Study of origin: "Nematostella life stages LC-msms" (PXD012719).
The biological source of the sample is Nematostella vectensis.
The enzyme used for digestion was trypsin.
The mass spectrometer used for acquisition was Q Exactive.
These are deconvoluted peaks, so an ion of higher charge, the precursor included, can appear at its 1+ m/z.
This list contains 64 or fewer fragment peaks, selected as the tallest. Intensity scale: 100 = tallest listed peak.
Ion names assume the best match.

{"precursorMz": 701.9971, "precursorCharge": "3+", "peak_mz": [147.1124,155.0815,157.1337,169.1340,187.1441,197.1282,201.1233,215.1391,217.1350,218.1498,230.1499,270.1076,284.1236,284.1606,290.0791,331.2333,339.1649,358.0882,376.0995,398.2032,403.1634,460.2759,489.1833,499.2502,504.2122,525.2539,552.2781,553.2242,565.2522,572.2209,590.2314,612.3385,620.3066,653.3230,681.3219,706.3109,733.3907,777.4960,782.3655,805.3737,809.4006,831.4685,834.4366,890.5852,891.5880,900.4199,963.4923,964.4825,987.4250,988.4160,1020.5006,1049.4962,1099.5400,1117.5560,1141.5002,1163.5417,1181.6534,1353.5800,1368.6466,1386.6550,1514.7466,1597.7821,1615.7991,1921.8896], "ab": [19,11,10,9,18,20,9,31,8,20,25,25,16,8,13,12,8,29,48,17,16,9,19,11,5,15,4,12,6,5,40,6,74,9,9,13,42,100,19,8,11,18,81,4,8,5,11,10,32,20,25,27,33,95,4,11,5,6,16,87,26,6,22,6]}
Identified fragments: y10+ (1117.5560), y13+ (1386.6550), y7+ (834.4366), y5+ (620.3066), b3+ (376.0995), y6+ (733.3907), b5+ (590.2314), y10-H2O+ (1099.5400), b9+ (987.4250), internal LT (215.1391), b3-H2O+ (358.0882), y14+ (1514.7466), internal PGD (270.1076), internal TK (230.1499), y9+ (1020.5006), y15+ (1615.7991), internal LT-H2O (197.1282), y2+ (218.1498), b4+ (489.1833), y1+ (147.1124), internal LT-CO (187.1441), internal KPGD (398.2032), internal PGE (284.1236), internal IC[+57.0215]E (403.1634), y13-H2O+ (1368.6466), internal C[+57.0215]E (290.0791), internal PGDPGE (553.2242), y3+ (331.2333), internal PG (155.0815), y4+ (460.2759), y2-NH3+ (201.1233), y15-H2O+ (1597.7821), b13-H2O+ (1353.5800), internal ETIC[+57.0215] (504.2122), b5-H2O+ (572.2209), b11+ (1141.5002)
Leading candidate: C[+39.9949]TMLTKPGDPGETIC[+57.0215]EIAK 0.70
Neutral mass: 2102.969 Da